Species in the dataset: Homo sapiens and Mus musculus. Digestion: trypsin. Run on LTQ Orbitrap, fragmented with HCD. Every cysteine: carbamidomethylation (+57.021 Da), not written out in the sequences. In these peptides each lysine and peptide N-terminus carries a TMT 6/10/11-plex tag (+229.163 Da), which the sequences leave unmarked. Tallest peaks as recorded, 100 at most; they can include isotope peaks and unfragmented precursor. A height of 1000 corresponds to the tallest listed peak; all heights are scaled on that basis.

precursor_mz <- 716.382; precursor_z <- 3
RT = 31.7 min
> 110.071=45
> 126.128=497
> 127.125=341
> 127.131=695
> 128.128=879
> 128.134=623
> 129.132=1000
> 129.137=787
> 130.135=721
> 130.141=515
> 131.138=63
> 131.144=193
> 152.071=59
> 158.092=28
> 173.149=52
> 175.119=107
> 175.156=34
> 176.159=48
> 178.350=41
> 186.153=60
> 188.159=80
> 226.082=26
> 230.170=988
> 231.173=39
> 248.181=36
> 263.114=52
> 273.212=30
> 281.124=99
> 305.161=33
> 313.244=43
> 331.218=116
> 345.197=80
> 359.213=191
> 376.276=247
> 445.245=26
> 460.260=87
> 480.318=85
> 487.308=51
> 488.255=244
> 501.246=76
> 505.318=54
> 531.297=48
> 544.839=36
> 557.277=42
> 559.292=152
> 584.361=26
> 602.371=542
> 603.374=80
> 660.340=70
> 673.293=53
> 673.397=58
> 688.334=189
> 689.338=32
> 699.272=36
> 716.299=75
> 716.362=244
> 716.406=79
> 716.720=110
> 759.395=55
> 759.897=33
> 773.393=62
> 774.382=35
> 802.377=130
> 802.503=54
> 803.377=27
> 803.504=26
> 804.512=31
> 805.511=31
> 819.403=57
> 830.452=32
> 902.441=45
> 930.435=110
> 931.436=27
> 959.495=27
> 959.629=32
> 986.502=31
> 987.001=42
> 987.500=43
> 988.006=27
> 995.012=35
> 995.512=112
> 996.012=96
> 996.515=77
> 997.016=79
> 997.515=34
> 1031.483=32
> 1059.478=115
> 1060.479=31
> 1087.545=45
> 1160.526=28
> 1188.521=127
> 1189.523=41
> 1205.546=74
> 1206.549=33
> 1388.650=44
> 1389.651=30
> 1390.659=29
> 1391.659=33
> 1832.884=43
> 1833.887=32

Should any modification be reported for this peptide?
No.

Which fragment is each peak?
376.276 y1 +K; 505.318 y2 +E; 602.371 y3 +P; 959.629 y4 +K; 480.318 y4(2+); 544.839 y5(2+) +E; 830.452 y10(2+); 359.213 b1 +E; 488.255 b2 +E; 559.292 b3 +A; 688.334 b4 +E; 802.377 b5 +N; 930.435 b6 +Q; 1059.478 b7 +E; 1188.521 b8 +E; 773.393 b9(2+) +K; 487.308 y2-18; 584.361 y3-18; 331.218 a1; 460.260 a2; 531.297 a3; 660.340 a4; 774.382 a5; 902.441 a6; 1031.483 a7; 1160.526 a8; 230.170 intact tag; 126.128 tag reporter; 127.125 tag reporter; 127.131 tag reporter; 128.128 tag reporter; 128.134 tag reporter; 129.132 tag reporter; 129.137 tag reporter; 130.135 tag reporter; 130.141 tag reporter; 131.138 tag reporter; 131.144 tag reporter; 231.173 intact tag M+1; 603.374 y3 M+1; 689.338 b4 M+1; 803.377 b5 M+1; 931.436 b6 M+1; 1060.479 b7 M+1; 1189.523 b8 M+1

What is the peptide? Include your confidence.
EEAENQEEKPEK (0.99)

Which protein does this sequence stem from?
Chromodomain-helicase-DNA-binding protein 3 (CHD3, Q12873, Homo sapiens), residues 1574 to 1585.